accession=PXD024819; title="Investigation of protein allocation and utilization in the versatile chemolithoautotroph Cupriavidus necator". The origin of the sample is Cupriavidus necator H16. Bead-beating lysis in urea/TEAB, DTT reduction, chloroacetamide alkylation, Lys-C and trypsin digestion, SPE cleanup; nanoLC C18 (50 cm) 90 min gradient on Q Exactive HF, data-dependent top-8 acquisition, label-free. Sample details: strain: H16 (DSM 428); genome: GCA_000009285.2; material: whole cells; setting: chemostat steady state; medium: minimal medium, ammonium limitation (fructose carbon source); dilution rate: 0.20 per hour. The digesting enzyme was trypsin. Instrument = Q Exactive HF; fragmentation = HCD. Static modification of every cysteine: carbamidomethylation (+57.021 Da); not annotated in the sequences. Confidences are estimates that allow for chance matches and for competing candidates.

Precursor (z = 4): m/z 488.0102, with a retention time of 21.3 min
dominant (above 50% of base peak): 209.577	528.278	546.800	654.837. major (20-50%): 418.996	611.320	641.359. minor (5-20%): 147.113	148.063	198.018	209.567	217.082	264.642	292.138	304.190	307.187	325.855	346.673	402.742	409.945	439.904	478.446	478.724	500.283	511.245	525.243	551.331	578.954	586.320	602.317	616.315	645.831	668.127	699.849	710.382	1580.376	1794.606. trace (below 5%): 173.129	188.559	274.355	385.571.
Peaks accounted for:
147.113	y1
551.331	y5
546.800	y10^2+
611.320	y11^2+
654.837	y12^2+
528.278	b4
264.642	b4^2+
641.359	b5
699.849	b12^2+
602.317	y11-18^2+
645.831	y12-18^2+
710.382	b6-18
500.283	a4
217.082	int SE
292.138	int GPH
Candidates:
* LREEISEAQRADGPHLK (90%)
PTMs: none; Chemical formula: C82H137N27O28; Matched intensity: 57%; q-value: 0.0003; Precursor neutral mass: 1948.012 Da